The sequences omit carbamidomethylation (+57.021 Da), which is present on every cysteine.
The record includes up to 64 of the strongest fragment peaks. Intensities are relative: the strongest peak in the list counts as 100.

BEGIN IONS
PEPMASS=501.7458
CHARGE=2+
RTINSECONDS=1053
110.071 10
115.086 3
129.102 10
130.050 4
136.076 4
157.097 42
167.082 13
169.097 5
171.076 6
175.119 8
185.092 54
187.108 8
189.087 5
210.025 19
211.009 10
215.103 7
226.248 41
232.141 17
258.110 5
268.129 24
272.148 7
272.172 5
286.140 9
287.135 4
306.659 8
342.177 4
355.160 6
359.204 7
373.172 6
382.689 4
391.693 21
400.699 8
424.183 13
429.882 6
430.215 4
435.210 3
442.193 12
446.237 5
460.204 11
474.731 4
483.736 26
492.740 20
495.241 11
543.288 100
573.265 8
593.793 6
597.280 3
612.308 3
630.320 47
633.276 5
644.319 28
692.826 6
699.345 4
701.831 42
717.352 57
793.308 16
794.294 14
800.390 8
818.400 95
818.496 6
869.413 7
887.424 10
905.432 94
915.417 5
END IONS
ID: PSTSSPSPSR
How sure: 0.99
Elemental formula: C40H67N13O17 | Monoisotopic mass: 1001.4778 Da | Precursor mass error: -0.7 ppm | Cleavages seen: 8 of 9 | Neutral mass: 1001.477 Da | Order taken from the database: P8-S9
Interpreted peaks: 175.119 (y1), 359.204 (y3), 446.237 (y4), 543.288 (y5), 272.148 (y5++), 630.320 (y6), 717.352 (y7), 818.400 (y8), 905.432 (y9), 185.092 (b2), 286.140 (b3), 373.172 (b4), 460.204 (b5), 342.177 (y3-NH3), 612.308 (y6-H2O), 306.659 (y6-H2O++), 699.345 (y7-H2O), 800.390 (y8-H2O), 400.699 (y8-H2O++), 887.424 (y9-H2O), 167.082 (b2-H2O), 268.129 (b3-H2O), 355.160 (b4-H2O), 442.193 (b5-H2O), 157.097 (a2), 492.740 (prec-H2O++), 171.076 (internal ST-H2O), 189.087 (internal ST)

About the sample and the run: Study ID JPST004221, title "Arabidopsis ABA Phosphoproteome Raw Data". Species sampled: Arabidopsis thaliana. Sample details: strain: Col-0; genotype: wild type; material: shoot; treatment: abscisic acid (ABA); dose: 50 µM; time: 90 min; extract: phosphopeptide enrichment (HAMMOC). The digesting enzyme was trypsin. Instrument: Q Exactive (fragmentation by HCD).